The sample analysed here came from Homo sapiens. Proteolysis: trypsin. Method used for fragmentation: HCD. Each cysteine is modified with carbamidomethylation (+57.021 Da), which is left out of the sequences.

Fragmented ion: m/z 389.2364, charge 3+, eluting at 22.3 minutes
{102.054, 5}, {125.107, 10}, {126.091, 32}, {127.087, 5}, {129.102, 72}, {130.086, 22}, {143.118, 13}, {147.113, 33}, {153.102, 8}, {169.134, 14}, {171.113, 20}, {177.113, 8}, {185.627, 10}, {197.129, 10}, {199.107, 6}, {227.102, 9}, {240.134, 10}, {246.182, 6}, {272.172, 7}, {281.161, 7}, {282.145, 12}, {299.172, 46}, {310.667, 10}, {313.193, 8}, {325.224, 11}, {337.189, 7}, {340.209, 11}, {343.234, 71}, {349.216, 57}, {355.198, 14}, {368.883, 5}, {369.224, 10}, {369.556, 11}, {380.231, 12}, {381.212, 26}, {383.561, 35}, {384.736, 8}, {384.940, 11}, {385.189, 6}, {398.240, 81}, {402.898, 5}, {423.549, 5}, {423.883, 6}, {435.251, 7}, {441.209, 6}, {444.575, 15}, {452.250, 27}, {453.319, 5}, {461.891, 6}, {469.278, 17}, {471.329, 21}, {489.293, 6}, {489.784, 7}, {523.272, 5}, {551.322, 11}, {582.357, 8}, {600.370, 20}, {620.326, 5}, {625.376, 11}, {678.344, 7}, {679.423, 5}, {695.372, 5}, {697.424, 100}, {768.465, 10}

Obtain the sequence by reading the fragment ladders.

The precursor is at m/z 389.2364, its charge is 3+, and its neutral mass is 1164.687 Da.

y ions read from the C-terminal end; the starting point is water plus a proton (19.018):
y1 147.113: +128.095 = K
y2 246.182: +99.069 = V
y3 343.234: +97.052 = P
y4 471.329: +128.095 = K
y5 600.370: +129.041 = E
y6 697.424: +97.054 = P
y7 768.465: +71.041 = A
Subtract the last y ion from the whole peptide (MH+): 397.23 = residues left unassigned

With a proton (1.007) as the starting point, the b ladder from the N-terminus reads:
b ion 171.113: +170.106 = possibly A + V, or G + L/I
b ion 299.172: +128.059 = Q
b ion 398.240: +99.068 = V
b ion 469.278: +71.038 = A
b ion 695.372: +226.094 = possibly E + P

Together the steps give <170.106>QVAPEKPVK, with each open stretch written as its mass.

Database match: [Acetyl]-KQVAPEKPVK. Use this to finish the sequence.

170.106 Da is [Acetyl]-K, whose residues add up to 170.106.
Its calculated mass is 1164.687 Da, and the precursor gives 1164.687.

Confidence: firm
Assignments: 697.424 is y6, 398.240 is b3, 129.102 is y1-H2O, 343.234 is y3, 349.216 is y6^2+, 299.172 is b2, 383.561 is parent-NH3^3+, 147.113 is y1, 452.250 is b4-NH3, 381.212 is b3-NH3, 130.086 is y1-NH3, 471.329 is y4, 600.370 is y5, 171.113 is b1, 469.278 is b4, 355.198 is int(PEK), 169.134 is int(PV-CO), 143.118 is a1, 282.145 is b2-NH3, 380.231 is b3-H2O, 551.322 is int(PEKPV), 340.209 is y6-H2O^2+, 325.224 is y3-H2O, 768.465 is y7, 197.129 is int(PV), 227.102 is int(PE), 582.357 is y5-H2O, 384.736 is y7^2+, 281.161 is b2-H2O, 489.784 is y9-NH3^2+, 678.344 is b6-NH3, 337.189 is int(PEK-H2O), 246.182 is y2, 489.293 is y9-H2O^2+, 199.107 is int(PE-CO), 453.319 is y4-H2O, 102.054 is imm(E), 695.372 is b6